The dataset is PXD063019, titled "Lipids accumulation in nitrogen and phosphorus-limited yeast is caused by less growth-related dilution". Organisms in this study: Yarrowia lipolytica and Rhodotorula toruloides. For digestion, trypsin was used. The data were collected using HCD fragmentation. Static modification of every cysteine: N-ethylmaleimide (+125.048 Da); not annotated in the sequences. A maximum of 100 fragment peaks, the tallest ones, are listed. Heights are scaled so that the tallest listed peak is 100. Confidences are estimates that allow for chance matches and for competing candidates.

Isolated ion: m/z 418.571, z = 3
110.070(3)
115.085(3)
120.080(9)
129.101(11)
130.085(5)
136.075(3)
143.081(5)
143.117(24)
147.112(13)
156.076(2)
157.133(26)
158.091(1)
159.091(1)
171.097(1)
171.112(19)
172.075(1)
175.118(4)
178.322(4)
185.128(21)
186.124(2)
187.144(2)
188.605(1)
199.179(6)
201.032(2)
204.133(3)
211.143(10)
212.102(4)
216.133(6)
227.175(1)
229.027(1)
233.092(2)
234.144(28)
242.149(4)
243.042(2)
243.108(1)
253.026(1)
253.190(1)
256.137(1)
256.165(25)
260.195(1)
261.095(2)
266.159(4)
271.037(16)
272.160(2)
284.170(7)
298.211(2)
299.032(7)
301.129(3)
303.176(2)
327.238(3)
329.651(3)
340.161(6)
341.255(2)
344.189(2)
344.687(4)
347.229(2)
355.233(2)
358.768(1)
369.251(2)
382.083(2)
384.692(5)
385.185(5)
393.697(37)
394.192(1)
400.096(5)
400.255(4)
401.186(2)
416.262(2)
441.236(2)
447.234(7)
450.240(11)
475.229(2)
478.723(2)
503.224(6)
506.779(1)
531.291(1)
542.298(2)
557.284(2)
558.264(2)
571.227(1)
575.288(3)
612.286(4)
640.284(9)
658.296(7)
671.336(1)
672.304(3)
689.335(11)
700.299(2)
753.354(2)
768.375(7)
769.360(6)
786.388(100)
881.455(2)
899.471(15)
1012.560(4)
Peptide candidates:
#1 VAALLPNQYHK [secure]
Chemical formula: C58H92N16O15; Cleavages seen: 9 of 10; Order not shown by the fragments: V1-A2
Peaks accounted for: 110.07 = Imm-H; 115.09 = int AA-CO; 129.10 = y1-H2O; 130.09 = y1-NH3; 136.08 = Imm-Y; 143.08 = int AA; 143.12 = a2; 147.11 = y1; 157.13 = int AL-CO; 171.11 = b2; 185.13 = int AL; 199.18 = int LL-CO; 211.14 = int LP; 212.10 = int PN; 227.18 = int LL; 242.15 = b3; 243.11 = int NQ; 256.17 = int AAL; 266.16 = y2-H2O; 284.17 = y2; 298.21 = int ALL; 301.13 = int YH; 327.24 = a4; 340.16 = int PNQ; 355.23 = b4; 369.25 = int AALL; 385.19 = y6-NH3(2+); 393.70 = y6(2+); 447.23 = y3; 450.24 = y7(2+); 503.22 = int PNQY; 506.78 = y8(2+); 542.30 = y9(2+); 557.28 = y4-H2O; 558.26 = y4-NH3; 575.29 = y4; 640.28 = int PNQYH; 672.30 = y5-NH3; 689.34 = y5; 769.36 = y6-NH3; 786.39 = y6; 899.47 = y7; 1012.56 = y8